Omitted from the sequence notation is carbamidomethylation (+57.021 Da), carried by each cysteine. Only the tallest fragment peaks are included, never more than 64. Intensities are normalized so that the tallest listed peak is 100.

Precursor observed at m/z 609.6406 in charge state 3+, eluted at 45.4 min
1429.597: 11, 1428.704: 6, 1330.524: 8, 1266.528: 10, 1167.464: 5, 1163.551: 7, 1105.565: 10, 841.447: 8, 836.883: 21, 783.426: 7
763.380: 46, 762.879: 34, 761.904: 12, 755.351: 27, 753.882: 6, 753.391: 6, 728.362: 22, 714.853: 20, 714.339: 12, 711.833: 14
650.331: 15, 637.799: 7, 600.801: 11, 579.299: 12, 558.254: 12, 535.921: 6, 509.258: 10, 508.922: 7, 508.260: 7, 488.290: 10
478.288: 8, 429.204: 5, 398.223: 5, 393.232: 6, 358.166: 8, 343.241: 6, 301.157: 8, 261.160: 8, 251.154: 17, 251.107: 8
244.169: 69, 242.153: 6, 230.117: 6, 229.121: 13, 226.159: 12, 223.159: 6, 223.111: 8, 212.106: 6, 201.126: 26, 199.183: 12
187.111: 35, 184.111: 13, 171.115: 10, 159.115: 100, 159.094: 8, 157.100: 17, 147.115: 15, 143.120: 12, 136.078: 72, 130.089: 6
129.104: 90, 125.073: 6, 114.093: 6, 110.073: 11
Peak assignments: a2 = 201.126, b2 = 229.121, immonium H = 110.073, b3 = 358.166, y7 = 783.426, b4 = 429.204
Best match: DLEAVVSDSQGTAHELR
Assignment confidence: 0.90
Next best: n/a
PTMs: none; Chemical formula: C75H123N23O30; Theoretical neutral mass: 1825.8806 Da; Precursor error: +10.6 ppm; Explained intensity: 7%; Backbone bonds with an ion: 4 of 16; Protein: Penicillin-binding transpeptidase domain-containing protein (BTBSAS_150067, A0A1D2KUQ2); Position in protein: 518-534; Protein's organism: Brochothrix thermosphacta; Observed mass: 1825.900 Da; Residues the ladder does not order: D1-L2, V5-Q10, G11-R17

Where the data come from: Sample details: material: bacterial cells; medium: meat simulation medium; time: exponential growth phase. The digest was prepared with trypsin. The measurements used Q Exactive HF-X as the mass spectrometer and HCD for fragmentation.